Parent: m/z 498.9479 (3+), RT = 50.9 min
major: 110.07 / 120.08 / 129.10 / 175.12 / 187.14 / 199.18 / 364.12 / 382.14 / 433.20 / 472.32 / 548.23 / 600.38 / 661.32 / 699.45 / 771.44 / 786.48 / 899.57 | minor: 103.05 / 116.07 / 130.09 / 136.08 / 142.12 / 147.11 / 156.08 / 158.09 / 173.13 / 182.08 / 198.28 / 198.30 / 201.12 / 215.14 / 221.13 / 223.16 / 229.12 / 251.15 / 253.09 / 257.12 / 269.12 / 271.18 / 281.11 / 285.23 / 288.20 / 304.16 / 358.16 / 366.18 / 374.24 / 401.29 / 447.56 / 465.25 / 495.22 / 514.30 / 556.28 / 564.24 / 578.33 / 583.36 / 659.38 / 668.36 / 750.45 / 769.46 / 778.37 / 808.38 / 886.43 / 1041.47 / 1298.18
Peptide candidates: {"TIEDHLSVQAIIR": 0.99}
PTMs: none | Molecular formula: C65H111N19O21 | Theoretical neutral mass: 1493.8202 Da | Precursor mass error: +1.1 ppm | Intensity explained: 57% | Backbone bonds with an ion: 9 of 12 | Precursor neutral mass: 1493.822 Da | Residues whose order the peaks leave open: T1-I2, E3-H5
Annotated peaks: imm H = 110.07, y1-NH3 = 158.09, internal LS-CO = 173.13, y1 = 175.12, a2 = 187.14, internal LS = 201.12, b2 = 215.14, internal DH = 253.09, y2-NH3 = 271.18, y2 = 288.20, internal IED = 358.16, internal EDH-H2O = 364.12, internal DHL = 366.18, internal EDH = 382.14, y3 = 401.29, y4 = 472.32, internal IEDH = 495.22, y5-NH3 = 583.36, y5 = 600.38, y6 = 699.45, y7-NH3 = 769.46, b7-H2O = 778.37, y7 = 786.48, y8 = 899.57
Probably mixed in: HLVDLEGADGLNLK (3+, m/z 498.60): y1 = 147.11, b2 = 251.15, y3 = 374.24, b4 = 465.25, b5 = 578.33, y6 = 659.38

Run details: The analysed material came from Schistosoma mansoni. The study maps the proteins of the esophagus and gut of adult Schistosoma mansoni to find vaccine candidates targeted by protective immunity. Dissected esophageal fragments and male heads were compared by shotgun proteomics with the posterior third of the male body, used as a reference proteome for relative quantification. Adult worms perfused from mice at 45 days, fixed in RNAlater, microdissected; sonicated, RapiGest denaturation, reduction/alkylation, trypsin digestion; nano-LC-MS/MS DDA on Q Exactive HF, Orbitrap Fusion (CID/HCD) or Q Exactive (geLC). Sample details: material: esophageal fragment; time: adult, 45 days after mouse infection. For digestion, trypsin was used.